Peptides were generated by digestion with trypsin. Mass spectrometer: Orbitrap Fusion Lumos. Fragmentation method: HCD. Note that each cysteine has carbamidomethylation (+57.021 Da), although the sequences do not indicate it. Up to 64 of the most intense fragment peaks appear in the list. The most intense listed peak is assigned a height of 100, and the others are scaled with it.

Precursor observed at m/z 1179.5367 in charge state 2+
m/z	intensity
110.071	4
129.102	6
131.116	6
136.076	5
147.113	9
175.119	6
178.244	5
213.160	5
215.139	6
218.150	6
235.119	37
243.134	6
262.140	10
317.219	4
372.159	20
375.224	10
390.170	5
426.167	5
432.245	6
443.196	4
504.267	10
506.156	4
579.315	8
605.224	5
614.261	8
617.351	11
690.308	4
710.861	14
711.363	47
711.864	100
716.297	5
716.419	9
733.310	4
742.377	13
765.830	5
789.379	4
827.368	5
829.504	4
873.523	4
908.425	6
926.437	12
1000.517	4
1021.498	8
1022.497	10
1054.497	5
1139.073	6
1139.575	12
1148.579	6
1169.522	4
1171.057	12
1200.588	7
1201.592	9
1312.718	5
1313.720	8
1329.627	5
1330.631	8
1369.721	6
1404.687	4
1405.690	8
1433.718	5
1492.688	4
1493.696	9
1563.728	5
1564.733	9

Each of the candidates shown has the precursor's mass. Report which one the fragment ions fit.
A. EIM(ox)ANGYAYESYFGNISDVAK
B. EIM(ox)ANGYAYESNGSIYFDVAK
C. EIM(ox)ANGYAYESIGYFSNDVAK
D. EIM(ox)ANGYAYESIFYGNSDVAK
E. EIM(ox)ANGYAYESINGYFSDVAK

B
Per candidate, the matched b and y ions number 10 for A, 12 for B, 10 for C, 10 for D and 10 for E.

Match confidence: 99%
Explained peaks: b3-H2O (372.16), y6 (742.38), y14 isotope (1564.73), y11 isotope (1201.59), y1 (147.11), y5 (579.32), b6-H2O (614.26), y11 (1200.59), b2 (243.13), y1-H2O (129.10), a2 (215.14), y2 (218.15), y4 (432.25), b3 (390.17), Imm-Y (136.08), y14 (1563.73), y12 (1329.63), b4-H2O (443.20), y13 (1492.69), y3 (317.22)
Apparently also in the isolation window: HPSEFTQVGADM(ox)DVIVLEIDK (2+, m/z 1180.08): b2 (235.12), y2 (262.14), y3 (375.22), y4 (504.27), y5 (617.35), y6 (716.42), b7 (827.37), y7 (829.50), b8 (926.44), b10 (1054.50), b11 (1169.52), y13 (1433.72)